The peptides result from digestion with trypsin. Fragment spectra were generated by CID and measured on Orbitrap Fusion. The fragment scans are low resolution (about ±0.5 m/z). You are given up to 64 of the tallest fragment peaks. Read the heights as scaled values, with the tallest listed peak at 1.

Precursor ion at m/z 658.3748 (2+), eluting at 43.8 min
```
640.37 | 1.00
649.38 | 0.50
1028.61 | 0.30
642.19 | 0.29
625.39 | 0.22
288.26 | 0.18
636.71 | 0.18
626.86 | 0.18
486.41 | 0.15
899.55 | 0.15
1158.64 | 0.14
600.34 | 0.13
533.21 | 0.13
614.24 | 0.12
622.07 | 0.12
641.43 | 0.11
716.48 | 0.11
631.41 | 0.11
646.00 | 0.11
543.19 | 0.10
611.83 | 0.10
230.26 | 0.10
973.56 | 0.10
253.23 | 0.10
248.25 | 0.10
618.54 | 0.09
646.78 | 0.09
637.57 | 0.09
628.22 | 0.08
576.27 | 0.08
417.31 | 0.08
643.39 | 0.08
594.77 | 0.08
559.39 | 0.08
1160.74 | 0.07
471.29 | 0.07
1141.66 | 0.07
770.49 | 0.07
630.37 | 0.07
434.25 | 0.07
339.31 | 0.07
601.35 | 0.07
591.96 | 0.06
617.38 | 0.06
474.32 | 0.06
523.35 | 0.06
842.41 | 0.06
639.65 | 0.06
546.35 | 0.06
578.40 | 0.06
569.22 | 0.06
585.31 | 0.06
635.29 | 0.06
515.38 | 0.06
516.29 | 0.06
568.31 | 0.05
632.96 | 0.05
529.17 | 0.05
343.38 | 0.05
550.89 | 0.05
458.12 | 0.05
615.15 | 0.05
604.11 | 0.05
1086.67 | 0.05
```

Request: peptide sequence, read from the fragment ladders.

The precursor ion at m/z 658.3748 carries charge 2+, so its neutral mass is 1314.735 Da.

With water plus a proton (19.018) as the starting point, the y ladder from the C-terminus reads:
y2 288.26: +269.24 = maybe L/I + R; order not shown
y3 417.31: +129.05 = E
y4 546.35: +129.04 = E
y? 716.48: +170.13 = maybe A + V, or G + L/I; order not shown
y? 973.56: +257.08 = maybe A + W, or C(+57.02) + P, or E + Q, or R + T; order not shown
Final y -> MH+: 342.18 = L/I with the terminal +229.16

b series (read from the N-terminus; start 1.007, a proton):
b1 343.38: +342.37 = L/I with the terminal +229.16
b2 471.29: +127.91 = Q
b3 600.34: +129.05 = E
b? 770.49: +170.15 = maybe A + V, or G + L/I; order not shown
b? 899.55: +129.06 = E
b? 1028.61: +129.06 = E
b? 1141.66: +113.05 = L/I
From the final b ion to the whole peptide (MH+ minus water): 156.07 = R

So far the sequence reads [TMT6plex]-LQE<gap 170.15>EELR, with masses in place of the unread parts. Any L could be I.

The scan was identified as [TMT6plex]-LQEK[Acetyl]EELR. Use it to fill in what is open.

- K[Acetyl]: calculated 170.106, observed 170.15
Calculated mass 1314.735 Da; observed 1314.735 Da.

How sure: very high, 99%
Labelled peaks:
* 288.26 = y2
* 343.38 = b1
* 417.31 = y3
* 471.29 = b2
* 546.35 = y4
* 600.34 = b3
* 601.35 = b3 isotope
* 649.38 = prec-H2O^2+
* 716.48 = y5
* 770.49 = b4
* 899.55 = b5
* 973.56 = y7
* 1028.61 = b6
* 1141.66 = b7